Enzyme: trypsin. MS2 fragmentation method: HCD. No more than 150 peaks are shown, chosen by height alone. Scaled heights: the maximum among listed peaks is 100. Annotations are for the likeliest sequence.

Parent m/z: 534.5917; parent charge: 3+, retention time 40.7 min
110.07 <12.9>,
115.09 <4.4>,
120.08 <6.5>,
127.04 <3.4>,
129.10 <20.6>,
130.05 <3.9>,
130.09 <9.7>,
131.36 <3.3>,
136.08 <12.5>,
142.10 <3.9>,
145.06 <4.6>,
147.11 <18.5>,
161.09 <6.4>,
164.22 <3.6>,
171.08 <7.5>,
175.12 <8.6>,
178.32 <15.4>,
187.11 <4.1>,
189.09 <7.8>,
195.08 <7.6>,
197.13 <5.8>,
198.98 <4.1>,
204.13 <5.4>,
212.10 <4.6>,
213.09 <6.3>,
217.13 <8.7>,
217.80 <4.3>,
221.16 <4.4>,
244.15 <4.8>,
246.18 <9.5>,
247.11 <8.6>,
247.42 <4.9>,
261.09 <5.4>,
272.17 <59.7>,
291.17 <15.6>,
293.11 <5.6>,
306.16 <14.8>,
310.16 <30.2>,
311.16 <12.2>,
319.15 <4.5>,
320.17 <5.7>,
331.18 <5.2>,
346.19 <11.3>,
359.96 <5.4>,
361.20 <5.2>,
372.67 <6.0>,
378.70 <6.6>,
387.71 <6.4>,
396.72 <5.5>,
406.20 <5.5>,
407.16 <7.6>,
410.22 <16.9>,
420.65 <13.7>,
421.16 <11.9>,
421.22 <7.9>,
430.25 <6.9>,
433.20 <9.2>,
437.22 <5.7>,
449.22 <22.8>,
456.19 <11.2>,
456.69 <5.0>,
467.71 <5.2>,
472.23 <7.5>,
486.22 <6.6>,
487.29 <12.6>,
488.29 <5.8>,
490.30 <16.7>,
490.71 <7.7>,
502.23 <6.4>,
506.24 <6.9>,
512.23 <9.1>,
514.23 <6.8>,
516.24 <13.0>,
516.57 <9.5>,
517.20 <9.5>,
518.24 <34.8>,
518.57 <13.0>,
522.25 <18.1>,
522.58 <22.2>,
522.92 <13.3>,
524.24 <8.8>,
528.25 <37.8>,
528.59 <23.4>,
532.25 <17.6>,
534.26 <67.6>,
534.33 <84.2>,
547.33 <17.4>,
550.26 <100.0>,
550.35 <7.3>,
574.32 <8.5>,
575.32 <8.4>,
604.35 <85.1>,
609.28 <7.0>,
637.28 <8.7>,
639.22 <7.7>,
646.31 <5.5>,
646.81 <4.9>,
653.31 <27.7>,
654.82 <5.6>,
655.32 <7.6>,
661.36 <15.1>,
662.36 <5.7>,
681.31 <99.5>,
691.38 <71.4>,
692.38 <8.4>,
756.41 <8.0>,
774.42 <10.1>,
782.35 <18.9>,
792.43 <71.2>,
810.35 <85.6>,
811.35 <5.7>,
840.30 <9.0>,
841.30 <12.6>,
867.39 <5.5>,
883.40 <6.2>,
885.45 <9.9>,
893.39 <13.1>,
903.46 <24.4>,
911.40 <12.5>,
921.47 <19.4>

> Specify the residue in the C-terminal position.
Lysine, i.e. K.

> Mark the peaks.
147.11 = y1 +K, 246.18 = y2 +V, 197.13 = y3²⁺ +F, 490.30 = y4 +P, 547.33 = y5 +G, 604.35 = y6 +G, 691.38 = y7 +S, 346.19 = y7²⁺, 792.43 = y8 +T, 396.72 = y8²⁺, 921.47 = y9 +E, 320.17 = b2 +RY, 449.22 = b3 +E, 550.26 = b4 +T, 681.31 = b5 +M, 810.35 = b6 +E, 911.40 = b7 +T, 129.10 = y1-H2O, 130.09 = y1-NH3, 774.42 = y8-H2O, 387.71 = y8-H2O²⁺, 903.46 = y9-H2O, 532.25 = b4-H2O, 893.39 = b7-H2O, 490.71 = b8-H2O²⁺, 421.22 = a3, 653.31 = a5, 782.35 = a6, 883.40 = a7, 145.06 = internal-SG, 161.09 = internal-TS-CO, 171.08 = internal-TS-H2O, 189.09 = internal-TS, 212.10 = internal-GGP, 261.09 = internal-ME, 293.11 = internal-YE, 120.08 = imm(F), 136.08 = imm(Y), 692.38 = y7+i, 811.35 = b6+i

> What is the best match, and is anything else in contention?
RYETMETSGGPFVK
Match confidence: 99%

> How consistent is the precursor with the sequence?
Calc. m/z 534.5925, error -1.4 ppm.

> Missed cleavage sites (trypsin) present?
The missed-cleavage count is 1, with no cut after R1.